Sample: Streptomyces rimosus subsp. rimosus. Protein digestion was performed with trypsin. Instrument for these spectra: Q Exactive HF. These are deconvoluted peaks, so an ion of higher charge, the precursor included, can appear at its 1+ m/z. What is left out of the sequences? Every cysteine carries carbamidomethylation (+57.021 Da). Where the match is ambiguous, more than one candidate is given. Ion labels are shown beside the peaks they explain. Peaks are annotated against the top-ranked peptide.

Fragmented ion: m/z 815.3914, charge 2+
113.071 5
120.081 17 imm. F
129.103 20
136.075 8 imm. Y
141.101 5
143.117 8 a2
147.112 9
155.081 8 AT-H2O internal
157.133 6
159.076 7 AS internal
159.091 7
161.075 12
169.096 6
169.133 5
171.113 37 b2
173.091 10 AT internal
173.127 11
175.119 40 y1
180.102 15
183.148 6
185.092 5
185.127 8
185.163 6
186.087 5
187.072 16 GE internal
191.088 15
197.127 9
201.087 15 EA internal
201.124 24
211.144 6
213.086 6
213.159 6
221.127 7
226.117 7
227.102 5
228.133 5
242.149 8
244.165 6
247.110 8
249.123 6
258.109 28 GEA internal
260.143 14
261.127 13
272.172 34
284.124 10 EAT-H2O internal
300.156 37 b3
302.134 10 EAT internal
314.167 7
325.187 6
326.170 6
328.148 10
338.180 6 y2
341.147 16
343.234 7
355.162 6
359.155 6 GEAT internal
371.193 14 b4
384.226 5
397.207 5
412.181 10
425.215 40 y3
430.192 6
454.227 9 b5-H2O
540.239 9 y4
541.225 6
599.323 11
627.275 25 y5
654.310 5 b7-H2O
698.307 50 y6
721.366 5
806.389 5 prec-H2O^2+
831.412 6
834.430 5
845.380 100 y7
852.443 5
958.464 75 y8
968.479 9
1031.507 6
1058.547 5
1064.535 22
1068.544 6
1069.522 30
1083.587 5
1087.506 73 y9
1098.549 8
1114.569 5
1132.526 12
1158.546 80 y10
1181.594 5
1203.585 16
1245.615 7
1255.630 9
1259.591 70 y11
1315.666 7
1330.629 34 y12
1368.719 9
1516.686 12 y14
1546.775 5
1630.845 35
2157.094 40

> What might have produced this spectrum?
IGEATAELFASDSYR (near certain)

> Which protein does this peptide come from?
Methionine synthase (metH, A0ABY3Z9Q1), residues 1047 to 1061.

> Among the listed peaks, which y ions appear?
y1, y2, y3, y4, y5, y6, y7, y8, y9, y10, y11, y12 and y14.